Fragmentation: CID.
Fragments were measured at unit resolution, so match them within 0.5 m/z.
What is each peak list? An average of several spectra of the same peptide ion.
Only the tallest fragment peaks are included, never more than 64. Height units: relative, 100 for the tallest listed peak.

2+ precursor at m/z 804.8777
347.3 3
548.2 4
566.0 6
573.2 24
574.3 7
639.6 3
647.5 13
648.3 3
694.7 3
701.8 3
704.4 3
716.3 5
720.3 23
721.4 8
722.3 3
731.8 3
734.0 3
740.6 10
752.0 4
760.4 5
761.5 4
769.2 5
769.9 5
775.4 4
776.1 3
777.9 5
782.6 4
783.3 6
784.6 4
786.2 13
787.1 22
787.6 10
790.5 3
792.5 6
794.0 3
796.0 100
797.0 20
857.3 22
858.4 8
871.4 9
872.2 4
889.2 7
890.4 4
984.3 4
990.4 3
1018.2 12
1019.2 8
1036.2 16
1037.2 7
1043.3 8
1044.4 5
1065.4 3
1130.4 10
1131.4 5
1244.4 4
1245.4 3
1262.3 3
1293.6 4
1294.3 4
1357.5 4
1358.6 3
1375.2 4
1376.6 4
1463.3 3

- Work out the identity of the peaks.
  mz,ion
573.2,y5
720.3,y6 +F
857.3,y7 +H
1043.3,y8 +W
1130.4,y9 +S
1293.6,y10 +Y
647.5,y10++
740.6,y11++ +W
566.0,b4
889.2,b6 +WH
1036.2,b7 +F
1262.3,b9 +PE
548.2,b4-H2O
1018.2,b7-H2O
1244.4,b9-H2O
1357.5,b10-H2O
796.0,prec-H2O++
574.3,y5 isotope
721.4,y6 isotope
858.4,y7 isotope
1019.2,b7-H2O isotope
1037.2,b7 isotope
1044.4,y8 isotope
1131.4,y9 isotope
1245.4,b9-H2O isotope
1358.6,b10-H2O isotope

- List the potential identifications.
  1) EWYSWHFPELSK (prob. 0.99)

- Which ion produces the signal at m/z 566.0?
  m/z 566.0 is labelled b4, which refers to the first 4 residues (EWYS), charge 1+.

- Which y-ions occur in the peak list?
  y5, y6, y7, y8, y9, y10 and y11.